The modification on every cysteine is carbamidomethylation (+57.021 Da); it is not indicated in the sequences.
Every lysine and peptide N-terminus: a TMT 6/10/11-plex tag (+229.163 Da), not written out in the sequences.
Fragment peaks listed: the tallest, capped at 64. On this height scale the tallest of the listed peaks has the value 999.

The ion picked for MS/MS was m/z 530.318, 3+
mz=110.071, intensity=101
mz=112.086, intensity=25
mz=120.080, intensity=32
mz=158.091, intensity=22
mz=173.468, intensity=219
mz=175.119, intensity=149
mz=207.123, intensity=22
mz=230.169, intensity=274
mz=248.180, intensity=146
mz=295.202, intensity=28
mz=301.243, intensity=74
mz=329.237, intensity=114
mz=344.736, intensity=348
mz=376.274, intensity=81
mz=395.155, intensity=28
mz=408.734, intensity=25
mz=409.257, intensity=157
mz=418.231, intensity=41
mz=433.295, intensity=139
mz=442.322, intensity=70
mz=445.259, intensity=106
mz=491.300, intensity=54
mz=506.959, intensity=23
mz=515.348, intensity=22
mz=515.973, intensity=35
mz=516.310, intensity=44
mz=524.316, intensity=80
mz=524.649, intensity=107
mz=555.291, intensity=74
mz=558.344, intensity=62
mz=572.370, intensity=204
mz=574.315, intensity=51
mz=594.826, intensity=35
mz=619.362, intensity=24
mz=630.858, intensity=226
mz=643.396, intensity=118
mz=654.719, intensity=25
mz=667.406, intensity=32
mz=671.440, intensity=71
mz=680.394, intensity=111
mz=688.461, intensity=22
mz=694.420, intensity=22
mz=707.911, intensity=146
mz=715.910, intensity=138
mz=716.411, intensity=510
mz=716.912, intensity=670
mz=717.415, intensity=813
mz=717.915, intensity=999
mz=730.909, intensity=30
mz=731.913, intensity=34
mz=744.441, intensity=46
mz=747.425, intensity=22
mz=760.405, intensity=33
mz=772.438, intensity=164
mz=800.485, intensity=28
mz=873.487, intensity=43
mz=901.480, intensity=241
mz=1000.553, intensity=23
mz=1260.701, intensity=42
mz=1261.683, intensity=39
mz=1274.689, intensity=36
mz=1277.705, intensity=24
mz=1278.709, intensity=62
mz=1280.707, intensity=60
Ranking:
#1 VLSNEEVGKR	99%
Mods: only the fixed ones | Formula: C63[13C]8H123N17[15N]2O21 | Bonds covered: 7 of 9 | From protein: propanoyl-CoA C-acyltransferase (CTHT_0001440, G0RZ23) | Location: 407-416 | Taxon: Chaetomium thermophilum | Residues whose order the peaks leave open: S3-N4, G8-K9
Explained peaks: immonium R-NH3 (112.086), y1-NH3 (158.091), y1 (175.119), cleaved tag (230.169), y3++ (295.202), a1 (301.243), b1 (329.237), y4++ (344.736), y5++ (409.257), b2 (442.322), y2-NH3 (515.348), precursor-H2O+++ (524.316), precursor-H2O+++ 13C (524.649), y3-NH3 (572.370), y8++ (574.315), y9++ (630.858), b4 (643.396), y4-NH3 (671.440), y4 (688.461), b9++ (707.911), a5 (744.441), b5 (772.438), y5-NH3 (800.485), a6 (873.487), b6 (901.480), b7 (1000.553), y9 (1260.701)

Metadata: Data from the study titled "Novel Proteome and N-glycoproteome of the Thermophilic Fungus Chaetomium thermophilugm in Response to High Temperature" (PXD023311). The sample analysed here came from Thermochaetoides thermophila. Sample conditions: strain: CGMCC 3.17990; material: mycelium; medium: CCM medium; time: 3 days growth; temperature: 30, 50 and 55 °C mixed in one TMT set; fraction: 3. Proteolysis: trypsin. Recorded with HCD fragmentation (instrument: Q Exactive Plus).